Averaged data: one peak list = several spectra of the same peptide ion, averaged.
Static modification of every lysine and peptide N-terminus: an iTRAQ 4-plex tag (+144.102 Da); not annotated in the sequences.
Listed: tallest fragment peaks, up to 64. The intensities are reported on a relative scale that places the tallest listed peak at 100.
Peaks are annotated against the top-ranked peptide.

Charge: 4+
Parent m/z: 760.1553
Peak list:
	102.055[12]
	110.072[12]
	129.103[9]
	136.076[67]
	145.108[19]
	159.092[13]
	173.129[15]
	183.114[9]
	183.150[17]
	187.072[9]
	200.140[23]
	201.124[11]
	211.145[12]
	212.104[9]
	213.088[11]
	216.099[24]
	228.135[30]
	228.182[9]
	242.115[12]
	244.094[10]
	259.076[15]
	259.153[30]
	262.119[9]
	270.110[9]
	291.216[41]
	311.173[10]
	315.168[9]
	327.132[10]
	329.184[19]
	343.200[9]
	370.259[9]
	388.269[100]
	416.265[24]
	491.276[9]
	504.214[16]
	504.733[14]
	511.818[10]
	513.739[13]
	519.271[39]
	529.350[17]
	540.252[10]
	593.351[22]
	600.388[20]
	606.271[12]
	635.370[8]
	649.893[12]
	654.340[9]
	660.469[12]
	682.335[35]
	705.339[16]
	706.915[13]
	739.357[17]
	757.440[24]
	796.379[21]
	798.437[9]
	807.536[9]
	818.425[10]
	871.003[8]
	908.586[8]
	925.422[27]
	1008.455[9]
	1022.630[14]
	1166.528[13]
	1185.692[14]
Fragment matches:
291.22 y1
388.27 y2
660.47 y3
807.54 y4
908.59 y5
1022.63 y6
511.82 y6^2+
1185.69 y7
593.35 y7^2+
649.89 y8^2+
706.92 y9^2+
757.44 y10^2+
871.00 y12^2+
259.15 b1
519.27 b3
682.34 b4
739.36 b5
796.38 b6
925.42 b7
370.26 y2-18
1008.46 b8-18
1166.53 b10-18
491.28 a3
654.34 a4
173.13 int SL-28
183.11 int SL-18
187.07 int GE
200.14 int LN-28
201.12 int SL
216.10 int TN
228.14 int LN
244.09 int GGE
311.17 int NLT-18
315.17 int SLN
327.13 int YY
329.18 int NLT
635.37 int NTFK
102.06 imm(E)
136.08 imm(Y)
145.11 whole tag
Peptide call: NPYYGGETASLNLTNLYNTFKPK - 0.99
Mods: only the fixed ones
Molecular formula: C131[13C]9H213N32[15N]3O40
Theoretical neutral mass: 3036.5922 Da
Share of listed intensity explained: 72%
Bonds covered: 17 of 22
Stretches of unproven order: P2-Y3, T8-L11, N12-L13

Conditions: Species: Plasmodium falciparum. The experiment used HCD for fragmentation.